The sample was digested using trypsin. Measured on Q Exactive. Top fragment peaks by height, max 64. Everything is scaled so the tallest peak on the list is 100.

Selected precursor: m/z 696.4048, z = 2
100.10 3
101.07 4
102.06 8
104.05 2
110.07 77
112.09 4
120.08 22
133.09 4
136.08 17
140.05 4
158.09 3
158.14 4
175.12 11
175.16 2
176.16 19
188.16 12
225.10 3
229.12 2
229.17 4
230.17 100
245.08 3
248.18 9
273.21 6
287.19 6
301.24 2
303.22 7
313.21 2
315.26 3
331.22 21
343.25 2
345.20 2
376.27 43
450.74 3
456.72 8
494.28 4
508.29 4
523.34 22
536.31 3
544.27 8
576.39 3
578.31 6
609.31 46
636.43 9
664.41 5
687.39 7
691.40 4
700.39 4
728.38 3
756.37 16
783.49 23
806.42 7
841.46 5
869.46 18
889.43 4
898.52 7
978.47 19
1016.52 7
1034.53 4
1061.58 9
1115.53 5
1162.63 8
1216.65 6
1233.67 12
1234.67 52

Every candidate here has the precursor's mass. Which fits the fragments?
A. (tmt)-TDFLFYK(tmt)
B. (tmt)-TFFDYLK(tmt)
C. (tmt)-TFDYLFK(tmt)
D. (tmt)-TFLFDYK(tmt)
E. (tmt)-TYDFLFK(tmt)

Answer: E
In terms of matched b and y ions, the counts are 4 for A, 4 for B, 8 for C, 4 for D and 12 for E.

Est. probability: 99%
Assigned peaks: 230.17 cleaved tag, 609.31 b3, 376.27 y1, 783.49 y4, 523.34 y2, 120.08 imm(F), 331.22 b1, 869.46 b5, 136.08 imm(Y), 756.37 b4, 1061.58 y6, 636.43 y3, 303.22 a1, 687.39 precursor-H2O^2, 898.52 y5, 1016.52 b6, 841.46 a5, 494.28 b2, 728.38 a4